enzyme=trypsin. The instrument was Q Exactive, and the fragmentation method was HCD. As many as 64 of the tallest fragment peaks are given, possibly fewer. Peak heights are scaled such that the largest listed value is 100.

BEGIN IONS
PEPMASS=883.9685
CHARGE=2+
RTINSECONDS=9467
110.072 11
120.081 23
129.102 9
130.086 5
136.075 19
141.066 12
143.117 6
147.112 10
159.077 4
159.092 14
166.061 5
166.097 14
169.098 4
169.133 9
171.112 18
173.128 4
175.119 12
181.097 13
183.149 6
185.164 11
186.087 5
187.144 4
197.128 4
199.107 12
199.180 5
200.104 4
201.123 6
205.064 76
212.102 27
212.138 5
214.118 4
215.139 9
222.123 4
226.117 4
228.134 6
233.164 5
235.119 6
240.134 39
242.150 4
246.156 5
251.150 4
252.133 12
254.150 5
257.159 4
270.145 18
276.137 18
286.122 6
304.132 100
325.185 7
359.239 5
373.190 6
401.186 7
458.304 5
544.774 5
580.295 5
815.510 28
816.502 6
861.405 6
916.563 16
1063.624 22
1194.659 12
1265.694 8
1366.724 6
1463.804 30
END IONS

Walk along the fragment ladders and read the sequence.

The neutral mass calculated from the precursor m/z 883.9685 and charge 2+ is 1765.922 Da.

Starting from water plus a proton (19.018), the y series reads from the C-terminus:
y1 175.119: +156.101 = R
y2 246.156: +71.037 = A
y3 359.239: +113.083 = L/I
y4 458.304: +99.065 = V
y ion 815.510: +357.206 = an unassigned stretch
y ion 916.563: +101.053 = T
y ion 1063.624: +147.061 = F
y ion 1194.659: +131.035 = M
y ion 1265.694: +71.035 = A
y ion 1463.804: +198.110 = a gap consistent with P + T
The last y ion falls 303.13 short of MH+, which corresponds to a gap consistent with M(+15.99) + R

b ladder (N-terminus first), start = proton (1.007):
b2 205.064: +204.057 = a gap consistent with G + M(+15.99)
b3 304.132: +99.068 = V
b4 401.186: +97.054 = P

From b 401.186, y 1265.694 and the neutral mass: 101.06 = T

Together the steps give {204.057}VPTAMFT{357.206}VLAR, with each open stretch written as its mass. L is written for L/I.

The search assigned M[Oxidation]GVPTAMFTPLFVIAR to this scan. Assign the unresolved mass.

- M[Oxidation]G: calculated 204.057, observed 204.057
- PLF: calculated 357.205, observed 357.206
Peptide mass: 1765.926 Da (calculated).

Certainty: 0.99
Matched peaks: {"120.081": "F immonium", "141.066": "b2-CH4SO", "169.133": "int VP-CO", "171.112": "int PT-CO", "175.119": "y1", "181.097": "int PT-H2O", "197.128": "int VP", "199.107": "int PT", "205.064": "b2", "240.134": "b3-CH4SO", "246.156": "y2", "252.133": "int PTA-H2O", "254.150": "int GVP", "270.145": "int PTA", "276.137": "a3", "286.122": "b3-H2O", "304.132": "b3", "359.239": "y3", "373.190": "a4", "401.186": "b4", "458.304": "y4", "815.510": "y7", "916.563": "y8", "1063.624": "y9", "1194.659": "y10", "1265.694": "y11", "1463.804": "y13"}